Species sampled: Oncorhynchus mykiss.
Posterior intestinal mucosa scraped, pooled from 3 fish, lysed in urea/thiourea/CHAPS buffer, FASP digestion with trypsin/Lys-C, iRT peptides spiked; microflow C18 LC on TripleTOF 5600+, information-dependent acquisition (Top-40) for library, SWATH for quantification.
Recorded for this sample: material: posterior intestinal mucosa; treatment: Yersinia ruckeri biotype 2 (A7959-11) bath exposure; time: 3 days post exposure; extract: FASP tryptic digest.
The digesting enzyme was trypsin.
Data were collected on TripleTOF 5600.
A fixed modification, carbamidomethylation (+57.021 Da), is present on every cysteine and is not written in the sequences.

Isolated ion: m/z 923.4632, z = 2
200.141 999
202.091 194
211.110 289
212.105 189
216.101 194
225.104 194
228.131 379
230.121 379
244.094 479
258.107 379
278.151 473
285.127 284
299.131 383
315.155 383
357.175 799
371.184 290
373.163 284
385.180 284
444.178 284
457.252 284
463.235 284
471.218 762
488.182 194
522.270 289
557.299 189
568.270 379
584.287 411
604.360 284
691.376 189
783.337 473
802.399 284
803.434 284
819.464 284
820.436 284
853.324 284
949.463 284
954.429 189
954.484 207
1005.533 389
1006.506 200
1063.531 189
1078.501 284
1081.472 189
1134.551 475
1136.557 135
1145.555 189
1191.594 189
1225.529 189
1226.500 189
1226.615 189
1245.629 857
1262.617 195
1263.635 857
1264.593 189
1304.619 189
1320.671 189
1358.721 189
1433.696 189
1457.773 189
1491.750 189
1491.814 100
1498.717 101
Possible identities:
  NIENIQEWQSNIVMK: high, 99%
Modifications: none
Calculated mass: 1844.9091 Da
Explained intensity: 26%
Backbone bonds with an ion: 7 of 14
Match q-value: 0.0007
Measured neutral mass: 1844.912 Da
Residues whose order the peaks leave open: N1-I2, E7-Q9, S10-V13, M14-K15
Annotation:
| m/z | ion |
|---|---|
| 200.141 | a2 |
| 357.175 | b3 |
| 471.218 | b4 |
| 1134.551 | y9 |
| 278.151 | y2 |
| 228.131 | b2 |
| 211.110 | b2-NH3 |
| 802.399 | y7-NH3 |
| 1262.617 | y10 |
| 691.376 | y6 |
| 1225.529 | b10-NH3 |